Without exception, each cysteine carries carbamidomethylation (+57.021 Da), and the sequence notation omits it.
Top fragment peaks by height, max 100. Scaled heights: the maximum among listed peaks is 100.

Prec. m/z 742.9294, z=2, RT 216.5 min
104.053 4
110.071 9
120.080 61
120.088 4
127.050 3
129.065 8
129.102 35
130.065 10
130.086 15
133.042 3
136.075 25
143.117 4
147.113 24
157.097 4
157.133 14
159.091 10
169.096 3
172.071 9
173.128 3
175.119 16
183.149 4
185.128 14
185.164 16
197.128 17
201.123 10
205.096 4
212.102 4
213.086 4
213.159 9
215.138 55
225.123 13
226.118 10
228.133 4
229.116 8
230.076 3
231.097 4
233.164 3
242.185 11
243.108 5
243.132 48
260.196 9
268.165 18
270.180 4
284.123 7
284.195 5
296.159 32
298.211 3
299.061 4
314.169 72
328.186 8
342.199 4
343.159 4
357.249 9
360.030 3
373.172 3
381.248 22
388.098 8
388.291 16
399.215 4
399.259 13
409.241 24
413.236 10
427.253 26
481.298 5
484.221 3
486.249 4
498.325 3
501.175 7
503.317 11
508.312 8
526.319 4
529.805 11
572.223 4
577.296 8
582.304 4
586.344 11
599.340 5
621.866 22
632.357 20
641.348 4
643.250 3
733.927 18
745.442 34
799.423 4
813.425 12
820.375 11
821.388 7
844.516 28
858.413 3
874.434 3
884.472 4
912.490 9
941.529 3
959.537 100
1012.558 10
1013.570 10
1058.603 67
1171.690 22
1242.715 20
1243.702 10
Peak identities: 147.11 y1; 260.20 y2; 388.29 y3; 503.32 y4; 632.36 y5; 745.44 y6; 844.52 y7; 959.54 y8; 1058.60 y9; 529.81 y9^2; 1171.69 y10; 586.34 y10^2; 1242.72 y11; 621.87 y11^2; 243.13 b2; 314.17 b3; 427.25 b4; 526.32 b5; 641.35 b6; 129.10 y1-H2O; 130.09 y1-NH3; 242.19 y2-H2O; 941.53 y8-H2O; 225.12 b2-H2O; 296.16 b3-H2O; 409.24 b4-H2O; 508.31 b5-H2O; 215.14 a2; 399.26 a4; 498.33 a5; 733.93 precursor-H2O^2; 157.13 LA-CO internal; 185.13 LA internal; 185.16 LV-CO internal; 213.16 LV internal; 284.20 ALV internal; 298.21 LAL internal; 328.19 LVD internal; 342.20 VLE internal; 373.17 EDK internal
Candidates:
#1 ELALVDVLEDKLK, tentative, 50%
#2 ELALVDVIEDKLK, tentative, 50%
These differ only by I and L, which have the same mass.
Measured neutral mass: 1483.844 Da

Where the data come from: Species: Homo sapiens. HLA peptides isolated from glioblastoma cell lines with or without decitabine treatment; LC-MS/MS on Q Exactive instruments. Fragmentation method: HCD.